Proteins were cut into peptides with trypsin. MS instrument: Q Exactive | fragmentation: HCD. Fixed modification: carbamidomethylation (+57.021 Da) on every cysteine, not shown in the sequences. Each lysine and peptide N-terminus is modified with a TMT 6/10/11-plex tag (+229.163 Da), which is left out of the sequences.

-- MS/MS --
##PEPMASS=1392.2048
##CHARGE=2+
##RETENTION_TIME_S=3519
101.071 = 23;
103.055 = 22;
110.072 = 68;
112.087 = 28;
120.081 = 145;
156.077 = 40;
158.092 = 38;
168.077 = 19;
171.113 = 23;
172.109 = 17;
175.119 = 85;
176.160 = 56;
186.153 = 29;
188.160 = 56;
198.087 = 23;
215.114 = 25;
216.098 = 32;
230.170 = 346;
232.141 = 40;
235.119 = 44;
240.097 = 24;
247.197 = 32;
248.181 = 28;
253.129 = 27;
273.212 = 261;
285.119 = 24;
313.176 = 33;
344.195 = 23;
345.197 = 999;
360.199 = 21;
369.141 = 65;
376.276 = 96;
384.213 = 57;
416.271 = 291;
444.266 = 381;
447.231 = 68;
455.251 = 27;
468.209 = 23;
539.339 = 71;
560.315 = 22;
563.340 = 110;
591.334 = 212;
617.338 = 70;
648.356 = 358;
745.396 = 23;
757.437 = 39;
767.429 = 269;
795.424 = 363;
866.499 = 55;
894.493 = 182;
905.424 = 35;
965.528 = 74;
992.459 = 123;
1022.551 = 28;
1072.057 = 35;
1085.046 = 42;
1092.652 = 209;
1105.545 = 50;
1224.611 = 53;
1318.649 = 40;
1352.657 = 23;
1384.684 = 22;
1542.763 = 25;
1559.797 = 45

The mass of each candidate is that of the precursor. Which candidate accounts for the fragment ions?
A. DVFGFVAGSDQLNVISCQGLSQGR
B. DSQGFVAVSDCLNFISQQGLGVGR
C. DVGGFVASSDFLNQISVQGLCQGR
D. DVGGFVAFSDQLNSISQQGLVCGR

Candidate A.

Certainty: very high, 99%
Interpreted peaks: 345.20 -> b1; 444.27 -> b2; 795.42 -> b5; 648.36 -> b4; 230.17 -> whole tag; 416.27 -> a2; 767.43 -> a5; 591.33 -> b3; 894.49 -> b6; 120.08 -> immonium F; 992.46 -> y9; 563.34 -> a3; 175.12 -> y1; 965.53 -> b7; 617.34 -> y6; 447.23 -> y4; 866.50 -> a6; 1224.61 -> b10; 1105.55 -> y10; 1559.80 -> y14; 232.14 -> y2; 1318.65 -> y12; 158.09 -> y1-NH3; 905.42 -> y8; 216.10 -> internal SQ; 112.09 -> immonium R-NH3; 1022.55 -> b8; 215.11 -> y2-NH3; 1542.76 -> y14-NH3; 171.11 -> internal VA; 745.40 -> y7; 198.09 -> internal SQ-H2O; 101.07 -> immonium Q; 1352.66 -> b11; 560.32 -> y5; 360.20 -> y3